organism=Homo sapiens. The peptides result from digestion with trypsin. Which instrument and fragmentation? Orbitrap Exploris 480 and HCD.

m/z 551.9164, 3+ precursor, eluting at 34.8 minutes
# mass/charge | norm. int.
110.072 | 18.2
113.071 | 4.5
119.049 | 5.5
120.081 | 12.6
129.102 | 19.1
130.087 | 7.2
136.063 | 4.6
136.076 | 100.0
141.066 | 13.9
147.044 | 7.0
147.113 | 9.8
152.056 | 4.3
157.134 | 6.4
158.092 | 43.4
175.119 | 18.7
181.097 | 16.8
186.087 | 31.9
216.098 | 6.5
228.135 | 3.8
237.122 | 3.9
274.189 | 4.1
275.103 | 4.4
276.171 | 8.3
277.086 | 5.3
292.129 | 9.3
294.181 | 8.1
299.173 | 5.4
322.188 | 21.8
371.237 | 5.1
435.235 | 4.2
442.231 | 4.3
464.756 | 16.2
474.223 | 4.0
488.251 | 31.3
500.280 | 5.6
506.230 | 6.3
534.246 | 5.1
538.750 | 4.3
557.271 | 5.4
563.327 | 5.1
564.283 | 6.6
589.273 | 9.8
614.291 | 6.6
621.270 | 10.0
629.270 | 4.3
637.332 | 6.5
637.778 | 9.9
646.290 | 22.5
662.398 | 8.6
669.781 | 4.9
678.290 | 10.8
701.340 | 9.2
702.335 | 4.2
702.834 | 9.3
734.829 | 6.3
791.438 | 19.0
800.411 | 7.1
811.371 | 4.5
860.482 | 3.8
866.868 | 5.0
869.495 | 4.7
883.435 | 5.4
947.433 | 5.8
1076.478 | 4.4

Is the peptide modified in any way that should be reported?
The answer is yes: oxidation on M7 and oxidation on M12.

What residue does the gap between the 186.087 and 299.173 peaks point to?
The gap is 113.086, which matches leucine or isoleucine (L/I), residue mass 113.084.

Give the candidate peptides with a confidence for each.
NAINTEM[Oxidation]YHEIM[Oxidation]R
Chance of being right: 0.99

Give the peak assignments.
136.076 (imm Y); 158.092 (a2); 186.087 (b2); 646.290 (y10-CH4SO²⁺); 175.119 (y1); 110.072 (imm H); 678.290 (y10²⁺); 621.270 (y9²⁺); 589.273 (y9-CH4SO²⁺); 702.834 (y11-CH4SO²⁺); 701.340 (y5); 800.411 (y6-CH4SO); 564.283 (y4); 506.230 (y7²⁺); 734.829 (y11²⁺); 500.280 (y4-CH4SO); 299.173 (b3); 669.781 (y10-NH3²⁺); 1076.478 (y8-CH4SO); 435.235 (y3); 474.223 (y7-CH4SO²⁺)

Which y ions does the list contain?
y1, y3, y4, y5, y7, y9, y10 and y11.

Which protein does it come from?
Enoyl-CoA delta isomerase 2 (ECI2, O75521), residues 162 to 174.

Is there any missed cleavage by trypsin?
It has none.

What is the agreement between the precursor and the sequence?
The error is -0.8 ppm relative to the theoretical m/z of 551.9168.